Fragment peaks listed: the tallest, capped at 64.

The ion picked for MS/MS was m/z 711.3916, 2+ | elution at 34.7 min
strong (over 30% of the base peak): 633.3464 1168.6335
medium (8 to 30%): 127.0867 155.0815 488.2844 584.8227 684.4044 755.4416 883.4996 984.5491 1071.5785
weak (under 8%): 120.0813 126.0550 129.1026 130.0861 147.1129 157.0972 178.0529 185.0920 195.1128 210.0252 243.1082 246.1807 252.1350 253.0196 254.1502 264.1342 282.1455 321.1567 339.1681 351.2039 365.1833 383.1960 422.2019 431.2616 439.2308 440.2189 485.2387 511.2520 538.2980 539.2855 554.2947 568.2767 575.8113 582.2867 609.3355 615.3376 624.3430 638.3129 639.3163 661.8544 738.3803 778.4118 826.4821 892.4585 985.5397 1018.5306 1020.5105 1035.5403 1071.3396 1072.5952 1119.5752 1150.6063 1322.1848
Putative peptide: VGPPSTGAAPVGGQVK
Confidence: very high, 99%
Chemical formula: C62H104N18O20 | Calculated mass: 1420.7674 Da | Precursor mass error: +0.9 ppm | Bond coverage: 13 of 15 | Measured neutral mass: 1420.769 Da | Residues the ladder does not order: P10-V11, G13-Q14
Assignments: int(GP-CO) 127.0867 | a2 129.1026 | y1-NH3 130.0861 | y1 147.1129 | int(GP) 155.0815 | b2 157.0972 | int(PS) 185.0920 | int(PP) 195.1128 | int(GGQ) 243.1082 | y2 246.1807 | int(GPP) 252.1350 | b3 254.1502 | int(PPS-H2O) 264.1342 | int(PPS) 282.1455 | int(GPPS) 339.1681 | b4 351.2039 | int(PPST) 383.1960 | y4 431.2616 | int(PVGGQ) 439.2308 | int(PSTGAA) 485.2387 | y5 488.2844 | int(PPSTGA) 511.2520 | int(PVGGQV) 538.2980 | b6 539.2855 | y13-H2O++ 575.8113 | y13++ 584.8227 | y14-H2O++ 624.3430 | y14++ 633.3464 | y15++ 661.8544 | y7 684.4044 | b9 738.3803 | y8 755.4416 | y9 826.4821 | y10 883.4996 | y11 984.5491 | y12 1071.5785 | y13 1168.6335

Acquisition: Protease: trypsin. Precursors were fragmented using HCD; instrument: Q Exactive.